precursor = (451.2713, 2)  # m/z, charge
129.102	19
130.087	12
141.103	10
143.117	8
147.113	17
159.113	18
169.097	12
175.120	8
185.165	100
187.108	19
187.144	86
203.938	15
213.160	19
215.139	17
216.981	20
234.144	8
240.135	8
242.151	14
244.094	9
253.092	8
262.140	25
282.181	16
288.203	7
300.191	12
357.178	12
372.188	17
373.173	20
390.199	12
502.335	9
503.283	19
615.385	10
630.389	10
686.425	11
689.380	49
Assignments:
185.165  a2
689.380  y6
262.140  y2
373.173  y3-NH3
187.108  internal VS
503.283  y4
129.102  y1-H2O
213.160  b2
159.113  internal VS-CO
372.188  y3-H2O
147.113  y1
282.181  b3-H2O
242.151  internal LQ
169.097  internal VS-H2O
357.178  internal LQD
130.087  y1-NH3
300.191  b3
390.199  y3
244.094  internal QD
ID: LVSVLQDK - confident, 99%
Calculated mass: 900.5280 Da
Error: +0.0 ppm
Intensity explained: 64%
Cleavages seen: 6 of 7
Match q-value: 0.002
Protein: Alanine--tRNA ligase (ALA1, A0A9P8NAD5)
Organism: Aspergillus fumigatus
Observed mass: 900.528 Da
Residues whose order the peaks leave open: L1-V2

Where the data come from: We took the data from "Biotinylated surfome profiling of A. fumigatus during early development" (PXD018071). Species of origin: Aspergillus fumigatus CEA10. The sample: strain: CEA10; extract: SDS buffer extract. enzyme=trypsin. Instrument of acquisition: Q Exactive HF.